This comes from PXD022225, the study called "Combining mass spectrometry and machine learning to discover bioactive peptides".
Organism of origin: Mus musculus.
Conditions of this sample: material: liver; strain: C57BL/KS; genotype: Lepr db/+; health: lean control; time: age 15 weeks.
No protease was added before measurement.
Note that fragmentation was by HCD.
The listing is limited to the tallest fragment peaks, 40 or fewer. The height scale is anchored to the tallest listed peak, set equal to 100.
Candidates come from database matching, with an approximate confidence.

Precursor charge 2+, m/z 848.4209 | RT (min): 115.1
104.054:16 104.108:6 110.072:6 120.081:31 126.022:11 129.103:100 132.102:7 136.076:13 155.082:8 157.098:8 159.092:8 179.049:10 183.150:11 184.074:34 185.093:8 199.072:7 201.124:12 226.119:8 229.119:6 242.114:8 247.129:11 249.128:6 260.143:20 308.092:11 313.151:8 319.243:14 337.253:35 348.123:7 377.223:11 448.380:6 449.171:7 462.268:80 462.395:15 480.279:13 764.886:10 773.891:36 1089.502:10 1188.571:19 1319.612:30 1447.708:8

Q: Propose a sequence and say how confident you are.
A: [+42.0106]-SSMTQNLREVMKVM (probable)

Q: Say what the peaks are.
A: {"y2": 249.128, "y3": 377.223, "b3": 348.123, "b4": 449.171, "b9": 1089.502, "b10": 1188.571, "b11": 1319.612, "b12": 1447.708, "b13(2+)": 773.891, "b2-H2O": 199.072, "b13-H2O(2+)": 764.886, "Imm-M": 104.054}

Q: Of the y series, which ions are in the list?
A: y2 and y3.

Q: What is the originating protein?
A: Acyl-coenzyme A thioesterase 13 (Acot13, Q9CQR4), residues 2 to 15.